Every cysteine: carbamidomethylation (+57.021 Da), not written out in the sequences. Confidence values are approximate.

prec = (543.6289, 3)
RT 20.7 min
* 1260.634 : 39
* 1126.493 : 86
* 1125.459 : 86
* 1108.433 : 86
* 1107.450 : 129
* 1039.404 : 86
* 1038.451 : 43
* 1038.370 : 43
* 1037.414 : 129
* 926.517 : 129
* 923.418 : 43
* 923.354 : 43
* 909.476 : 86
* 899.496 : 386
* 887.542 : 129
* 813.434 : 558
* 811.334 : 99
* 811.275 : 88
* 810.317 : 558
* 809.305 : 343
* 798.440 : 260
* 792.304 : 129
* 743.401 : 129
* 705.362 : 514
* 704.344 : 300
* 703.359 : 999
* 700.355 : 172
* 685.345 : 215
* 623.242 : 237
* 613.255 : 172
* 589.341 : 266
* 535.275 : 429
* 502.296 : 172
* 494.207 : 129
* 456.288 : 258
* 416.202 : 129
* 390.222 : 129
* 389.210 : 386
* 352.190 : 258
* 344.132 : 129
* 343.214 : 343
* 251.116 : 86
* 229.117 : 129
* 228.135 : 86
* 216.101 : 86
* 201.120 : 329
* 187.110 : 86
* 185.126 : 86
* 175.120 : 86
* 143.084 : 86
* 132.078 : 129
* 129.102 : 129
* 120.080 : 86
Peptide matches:
#1 DVEKDLLLPATEGTK	0.90
Chemical formula: C71H121N17O26
Mass error: -1.2 ppm
Explained intensity: 32%
Bond coverage: 4 of 14
Measured neutral mass: 1627.865 Da
Order taken from the database: D1-L6, P9-A10, T11-K15
Annotated peaks:
535.275  y5+
703.359  y7+
352.190  y7++
700.355  b6+
813.434  b7+
926.517  b8+
129.102  y1-H2O+
685.345  y7-H2O+
798.440  y8-H2O+
909.476  b8-NH3+
187.110  a2+

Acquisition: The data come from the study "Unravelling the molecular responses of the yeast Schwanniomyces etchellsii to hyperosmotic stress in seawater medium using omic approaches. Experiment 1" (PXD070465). Experimental condition: organism: Schwanniomyces etchellsii; strain: CECT 11406; material: yeast cells. Enzyme: trypsin. The instrument was TripleTOF 6600+.